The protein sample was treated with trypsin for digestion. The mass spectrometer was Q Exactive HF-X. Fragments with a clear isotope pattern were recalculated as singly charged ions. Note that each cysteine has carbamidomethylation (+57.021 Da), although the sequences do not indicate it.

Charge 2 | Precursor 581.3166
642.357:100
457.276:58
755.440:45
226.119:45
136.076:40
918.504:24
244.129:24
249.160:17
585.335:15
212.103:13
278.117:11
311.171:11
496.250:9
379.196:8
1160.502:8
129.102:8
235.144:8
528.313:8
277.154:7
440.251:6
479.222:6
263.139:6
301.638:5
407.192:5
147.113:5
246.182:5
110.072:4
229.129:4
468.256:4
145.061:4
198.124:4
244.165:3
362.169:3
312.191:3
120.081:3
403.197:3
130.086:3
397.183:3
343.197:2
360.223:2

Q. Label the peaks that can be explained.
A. {"147.11": "y1", "246.18": "y2", "360.22": "y3", "457.28": "y4", "528.31": "y5", "585.34": "y6", "642.36": "y7", "755.44": "y8", "918.50": "y9", "145.06": "b2", "244.13": "b3", "407.19": "b4", "129.10": "y1-H2O", "130.09": "y1-NH3", "343.20": "y3-NH3", "440.25": "y4-NH3", "226.12": "b3-H2O", "379.20": "a4", "212.10": "int PN", "235.14": "int VY-CO", "249.16": "int YL-CO", "263.14": "int VY", "277.15": "int YL", "311.17": "int PNV", "136.08": "Y immonium"}

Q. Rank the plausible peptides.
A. GSVYLGGAPNVK
Reliability: high

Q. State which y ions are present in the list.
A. y1, y2, y3, y4, y5, y6, y7, y8 and y9.

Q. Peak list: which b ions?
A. b2, b3 and b4.